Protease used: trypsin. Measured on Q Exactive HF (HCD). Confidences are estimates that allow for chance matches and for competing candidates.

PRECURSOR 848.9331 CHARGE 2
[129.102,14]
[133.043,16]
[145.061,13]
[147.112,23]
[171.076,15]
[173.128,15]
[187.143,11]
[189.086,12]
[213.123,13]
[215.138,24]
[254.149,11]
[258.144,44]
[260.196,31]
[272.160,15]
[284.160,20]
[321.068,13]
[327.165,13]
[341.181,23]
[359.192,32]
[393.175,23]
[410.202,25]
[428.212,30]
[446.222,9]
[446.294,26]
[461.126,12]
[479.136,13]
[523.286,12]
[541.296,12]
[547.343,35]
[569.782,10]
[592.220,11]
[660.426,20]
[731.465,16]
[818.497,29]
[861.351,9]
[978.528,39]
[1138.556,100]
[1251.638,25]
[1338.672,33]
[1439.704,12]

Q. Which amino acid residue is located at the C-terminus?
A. The residue is lysine (K).

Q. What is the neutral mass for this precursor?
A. Evaluating 2 × (m/z − 1.00728) gives 1695.852 Da.

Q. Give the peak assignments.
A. 147.112 is y1 +K, 260.196 is y2 +L, 446.294 is y4 +SV, 547.343 is y5 +T, 660.426 is y6 +L, 731.465 is y7 +A, 818.497 is y8 +S, 978.528 is y9 +C(+57.02), 1138.556 is y10 +C(+57.02), 569.782 is y10^2, 1251.638 is y11 +I, 1338.672 is y12 +S, 145.061 is b2 +SG, 258.144 is b3 +L, 359.192 is b4 +T, 446.222 is b5 +S, 129.102 is y1-H2O, 341.181 is b4-H2O, 428.212 is b5-H2O, 541.296 is b6-H2O, 861.351 is b8-H2O, 171.076 is int. TS-H2O, 187.143 is int. LT-CO, 189.086 is int. TS, 215.138 is int. LT, 254.149 is int. GLT-H2O, 272.160 is int. GLT, 321.068 is int. C(+57.02)C(+57.02), 479.136 is int. C(+57.02)C(+57.02)SA, 133.043 is C(cam) immonium

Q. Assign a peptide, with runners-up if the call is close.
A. SGLTSIC(+57.02)C(+57.02)SALTSVLK (very high)

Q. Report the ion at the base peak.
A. m/z 1138.556: y10, the last 10 residues (CCSALTSVLK), charge 1+.

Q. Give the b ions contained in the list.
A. b2, b3, b4 and b5.

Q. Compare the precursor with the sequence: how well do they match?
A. From the calculated m/z, 848.9340, an error of -1.1 ppm follows.